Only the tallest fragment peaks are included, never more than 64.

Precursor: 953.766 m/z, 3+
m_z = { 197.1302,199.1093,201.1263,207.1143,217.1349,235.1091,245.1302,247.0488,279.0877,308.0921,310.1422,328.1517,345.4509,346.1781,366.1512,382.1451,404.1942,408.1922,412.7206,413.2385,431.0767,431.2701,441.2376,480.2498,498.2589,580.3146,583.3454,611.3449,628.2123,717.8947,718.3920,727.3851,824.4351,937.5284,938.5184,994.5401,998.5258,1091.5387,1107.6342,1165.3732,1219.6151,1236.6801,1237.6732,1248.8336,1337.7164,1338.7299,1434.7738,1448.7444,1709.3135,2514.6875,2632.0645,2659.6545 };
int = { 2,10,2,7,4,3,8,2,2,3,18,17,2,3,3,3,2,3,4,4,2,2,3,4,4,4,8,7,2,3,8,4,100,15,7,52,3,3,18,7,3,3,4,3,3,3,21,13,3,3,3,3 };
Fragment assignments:
199.11 → internal PT
207.11 → a(2)
217.13 → internal PF-CO
235.11 → b(2)
245.13 → internal PF
310.14 → internal PTE-H2O
328.15 → internal PTE
366.15 → internal SMF
382.15 → b(3)
408.19 → internal PFY
412.72 → y(6)++
413.24 → internal EIGL
441.24 → internal LPTE
498.26 → internal PTEIG
580.31 → y(4)
611.34 → internal PTEIGL
628.21 → b(5)
717.89 → y(12)++
727.39 → y(5)
824.44 → y(6)
937.53 → y(7)
994.54 → y(8)
1107.63 → y(9)
1165.37 → b(10)
1236.68 → y(10)
1237.67 → y(10) isotope
1337.72 → y(11)
1338.73 → y(11) isotope
1434.77 → y(12)
Putative peptide: SFM[Oxidation]MDGDM[Oxidation]SMFLPTEIGLPFYLER 25%; else SFM[Oxidation]MDGDMSM[Oxidation]FLPTEIGLPFYLER 25%; else SFMM[Oxidation]DGDM[Oxidation]SMFLPTEIGLPFYLER 20%; else SFMM[Oxidation]DGDMSM[Oxidation]FLPTEIGLPFYLER 20%
The fragments leave the site open.
Observed mass: 2858.276 Da

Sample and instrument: The study covers Ixodes scapularis and Oryctolagus cuniculus. Experimental condition: extract: urea protein extract, trypsin digest. Proteins were cut into peptides with trypsin. Acquisition instrument: Q Exactive HF.